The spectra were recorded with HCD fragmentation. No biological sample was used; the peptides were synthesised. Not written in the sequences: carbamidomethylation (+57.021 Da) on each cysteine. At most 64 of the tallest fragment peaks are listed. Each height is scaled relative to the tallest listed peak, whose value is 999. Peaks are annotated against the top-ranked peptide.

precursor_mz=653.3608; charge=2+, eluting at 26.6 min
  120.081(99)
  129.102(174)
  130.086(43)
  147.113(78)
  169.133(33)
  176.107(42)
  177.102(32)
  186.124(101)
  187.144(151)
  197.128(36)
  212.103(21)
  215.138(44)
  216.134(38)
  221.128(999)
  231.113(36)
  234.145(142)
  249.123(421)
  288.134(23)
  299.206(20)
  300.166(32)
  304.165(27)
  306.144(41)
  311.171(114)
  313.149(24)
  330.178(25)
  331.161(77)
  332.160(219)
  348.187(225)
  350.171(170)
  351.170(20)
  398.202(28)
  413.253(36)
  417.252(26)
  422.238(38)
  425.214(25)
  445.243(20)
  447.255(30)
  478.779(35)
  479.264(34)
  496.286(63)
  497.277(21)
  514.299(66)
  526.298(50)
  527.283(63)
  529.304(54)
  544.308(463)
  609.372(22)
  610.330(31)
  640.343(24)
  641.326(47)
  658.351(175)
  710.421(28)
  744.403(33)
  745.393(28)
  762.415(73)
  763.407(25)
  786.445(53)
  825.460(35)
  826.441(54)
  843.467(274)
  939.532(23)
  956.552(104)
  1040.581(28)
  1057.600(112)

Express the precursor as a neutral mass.
Mass (neutral) 1304.707 Da, computed as (m/z − 1.00728) × 2.

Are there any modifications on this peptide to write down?
No modification to report.

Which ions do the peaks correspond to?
[(120.08, "imm. F"), (129.10, "y1-H2O"), (130.09, "y1-NH3"), (147.11, "y1"), (169.13, "int PV-CO"), (186.12, "int GK"), (187.14, "int TL-CO"), (197.13, "int PV"), (212.10, "int NP"), (215.14, "int TL"), (216.13, "y2-H2O"), (221.13, "a2"), (231.11, "b2-H2O"), (234.15, "y2"), (249.12, "b2"), (299.21, "int LGK"), (300.17, "int GKN"), (311.17, "int NPV"), (330.18, "y3-H2O"), (331.16, "y3-NH3"), (332.16, "b3-H2O"), (348.19, "y3"), (350.17, "b3"), (398.20, "int PVNS"), (413.25, "int LGKN"), (422.24, "y8 2+"), (425.21, "int NPVN"), (445.24, "b4-H2O"), (447.26, "y4"), (478.78, "y9 2+"), (526.30, "y5-H2O"), (527.28, "y5-NH3"), (529.30, "y10 2+"), (544.31, "y5"), (640.34, "y6-H2O"), (641.33, "y6-NH3"), (658.35, "y6"), (744.40, "b7-H2O"), (745.39, "b7-NH3"), (762.42, "b7"), (786.45, "y7"), (825.46, "y8-H2O"), (826.44, "y8-NH3"), (843.47, "y8"), (939.53, "y9-NH3"), (956.55, "y9"), (1040.58, "y10-NH3"), (1057.60, "y10")]

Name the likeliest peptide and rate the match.
- TFTLGKNPVNSK | 0.99

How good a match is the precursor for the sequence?
Theoretical m/z = 653.3617, thus error = -1.4 ppm.

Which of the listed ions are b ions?
b2, b3 and b7.

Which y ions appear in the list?
y1, y2, y3, y4, y5, y6, y7, y8, y9 and y10.

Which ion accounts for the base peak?
The annotation at m/z 221.128 is a2, which stands for the first 2 residues (TF), charge 1+, minus CO.